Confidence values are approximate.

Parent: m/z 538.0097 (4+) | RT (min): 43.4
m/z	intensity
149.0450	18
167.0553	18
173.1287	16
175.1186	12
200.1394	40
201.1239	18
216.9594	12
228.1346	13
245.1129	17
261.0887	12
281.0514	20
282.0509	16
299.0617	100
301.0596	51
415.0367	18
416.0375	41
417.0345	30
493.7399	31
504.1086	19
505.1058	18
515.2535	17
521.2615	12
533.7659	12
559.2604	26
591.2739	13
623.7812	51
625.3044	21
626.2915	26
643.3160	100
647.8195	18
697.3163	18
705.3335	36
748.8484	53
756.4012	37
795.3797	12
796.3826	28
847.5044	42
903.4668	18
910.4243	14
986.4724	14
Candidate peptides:
* RKPMSQEEMEFIQRGGPE (0.90)
PTMs: none
Calculated monoisotopic mass: 2148.0092 Da
Error: +0.2 ppm
Explained intensity: 35%
Bond coverage: 7 of 17
Neutral mass: 2148.010 Da
Residues the ladder does not order: R1-E8, R14-G16, P17-E18
Marked peaks:
- y6, 643.3160
- b10++, 623.7812
- y7, 756.4012
- b8++, 493.7399
- y6-NH3, 626.2915
- b9++, 559.2604
- y6-H2O, 625.3044
- y8, 903.4668
- b11++, 697.3163
- y5, 515.2535
- y2, 245.1129
- b8, 986.4724

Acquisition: Sample organism: Mus musculus. Sample details: strain: NRAS-mutated mouse melanoma cells; material: cultured melanoma cells; medium: HAM F-12 with 10% fetal bovine serum; extract: anti-ARAF immunoprecipitation, on-bead tryptic digest. Peptides were generated by digestion with trypsin. Fragmentation: HCD; instrument: Q Exactive HF-X.